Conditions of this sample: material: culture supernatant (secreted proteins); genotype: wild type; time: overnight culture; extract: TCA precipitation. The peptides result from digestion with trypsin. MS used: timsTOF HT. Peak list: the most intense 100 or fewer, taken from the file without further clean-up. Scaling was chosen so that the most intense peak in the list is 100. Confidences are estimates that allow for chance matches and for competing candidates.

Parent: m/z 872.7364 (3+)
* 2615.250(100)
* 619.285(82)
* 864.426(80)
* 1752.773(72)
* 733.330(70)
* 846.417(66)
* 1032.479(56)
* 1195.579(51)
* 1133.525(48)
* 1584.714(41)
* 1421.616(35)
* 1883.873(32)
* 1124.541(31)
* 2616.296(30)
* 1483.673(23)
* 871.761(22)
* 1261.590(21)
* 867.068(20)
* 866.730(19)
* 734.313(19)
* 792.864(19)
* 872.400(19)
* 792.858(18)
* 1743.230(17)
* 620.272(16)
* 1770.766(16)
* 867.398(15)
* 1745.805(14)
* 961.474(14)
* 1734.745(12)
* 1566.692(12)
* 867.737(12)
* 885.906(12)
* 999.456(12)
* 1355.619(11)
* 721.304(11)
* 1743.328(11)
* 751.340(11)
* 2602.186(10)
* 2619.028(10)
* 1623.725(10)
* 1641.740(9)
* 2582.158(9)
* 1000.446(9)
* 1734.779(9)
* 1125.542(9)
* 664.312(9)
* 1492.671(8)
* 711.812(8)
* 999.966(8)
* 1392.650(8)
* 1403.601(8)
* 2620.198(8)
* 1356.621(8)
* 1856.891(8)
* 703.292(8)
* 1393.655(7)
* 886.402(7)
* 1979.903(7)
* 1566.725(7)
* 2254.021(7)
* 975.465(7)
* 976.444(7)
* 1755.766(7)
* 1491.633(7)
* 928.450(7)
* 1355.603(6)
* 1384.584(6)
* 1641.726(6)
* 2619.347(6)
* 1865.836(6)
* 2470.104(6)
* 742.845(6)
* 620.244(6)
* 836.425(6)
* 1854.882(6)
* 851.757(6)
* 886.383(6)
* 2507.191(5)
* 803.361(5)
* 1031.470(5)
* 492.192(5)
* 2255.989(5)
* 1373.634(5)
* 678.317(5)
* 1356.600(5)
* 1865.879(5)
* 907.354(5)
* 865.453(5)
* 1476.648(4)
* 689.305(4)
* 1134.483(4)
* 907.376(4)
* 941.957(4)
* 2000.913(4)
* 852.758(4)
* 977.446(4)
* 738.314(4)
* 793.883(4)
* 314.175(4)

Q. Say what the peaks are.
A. y5 at 619.285, y6 at 733.330, y7 at 846.417, y8 at 975.465, y9 at 1032.479, y10 at 1133.525, y11 at 1261.590, y12 at 1421.616, y13 at 1492.671, y15 at 1752.773, y16 at 1865.836, b5 at 664.312, b6 at 751.340, b7 at 864.426, b8 at 961.474, b9 at 1124.541, b10 at 1195.579, b11 at 1355.603, b11^2 at 678.317, b12 at 1483.673, b13 at 1584.714, b13^2 at 792.864, b14 at 1641.740, b15 at 1770.766, b15^2 at 885.906, b16 at 1883.873, b17^2 at 999.456, b21 at 2470.104, y12-H2O at 1403.601, y13-NH3^2 at 738.314, y15-H2O at 1734.745, b13-H2O at 1566.692, b14-H2O at 1623.725, b17-H2O at 1979.903, precursor-H2O^3 at 866.730, int. PYAC(cam) at 492.192, int. PYAC(cam)QT at 721.304, precursor-H2O^3 13C at 867.068, precursor-H2O^3 13C2 at 867.398, precursor-H2O^3 13C3 at 867.737, b15^2 13C at 886.402, b17^2 13C at 999.966, b9 13C at 1125.542, b11 13C at 1356.600

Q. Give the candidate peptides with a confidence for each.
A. SLYHYSIPYAC(cam)QTGQ(deam)INPC(cam)TNK
Chance of being right: 90%
Next best: SLYHYSIPYAC(cam)QTGQIN(deam)PC(cam)TNK (prob. 10%)
Too few site-determining ions to place the modification firmly.

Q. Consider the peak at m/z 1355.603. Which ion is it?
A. m/z 1355.603 represents b11, namely the first 11 residues (SLYHYSIPYAC), charge 1+.

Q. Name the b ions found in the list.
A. b5, b6, b7, b8, b9, b10, b11, b12, b13, b14, b15, b16, b17 and b21.

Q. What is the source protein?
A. Uncharacterized protein (D1632_17050, A0A3M7L5L1), residues 275 to 296.

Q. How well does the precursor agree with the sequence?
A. The theoretical value, m/z 872.7334, yields a relative error of +3.4 ppm.